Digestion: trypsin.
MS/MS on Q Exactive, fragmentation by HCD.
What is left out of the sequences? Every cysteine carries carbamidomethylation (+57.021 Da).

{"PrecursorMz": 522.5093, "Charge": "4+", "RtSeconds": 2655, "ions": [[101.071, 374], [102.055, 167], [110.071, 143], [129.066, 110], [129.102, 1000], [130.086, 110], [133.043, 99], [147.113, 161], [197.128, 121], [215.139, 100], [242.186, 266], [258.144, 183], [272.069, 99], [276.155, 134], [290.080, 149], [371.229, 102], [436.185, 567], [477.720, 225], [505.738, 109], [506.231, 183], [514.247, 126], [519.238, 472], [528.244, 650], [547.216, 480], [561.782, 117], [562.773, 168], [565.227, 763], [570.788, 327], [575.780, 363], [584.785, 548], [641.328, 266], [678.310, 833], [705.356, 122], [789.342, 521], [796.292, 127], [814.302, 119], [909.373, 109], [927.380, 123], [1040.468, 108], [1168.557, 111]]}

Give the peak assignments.
ion	m/z
imm Q	101.071
imm E	102.055
imm H	110.071
y1-H2O	129.102
y1-NH3	130.086
imm C(cam)	133.043
y1	147.113
int. TL-H2O	197.128
int. TL	215.139
b2	242.186
y2-H2O	258.144
int. EC-H2O	272.069
y2	276.155
int. EC	290.080
b3	371.229
y3	436.185
b8(2+)	477.720
b9-H2O(2+)	519.238
b9(2+)	528.244
y4-H2O	547.216
y4	565.227
b10-H2O(2+)	575.780
b10(2+)	584.785
b11(2+)	641.328
y5	678.310
b12(2+)	705.356
y6-NH3	789.342
b10	1168.557

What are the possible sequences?
* LKEADEMHTLLQLECEK - 99%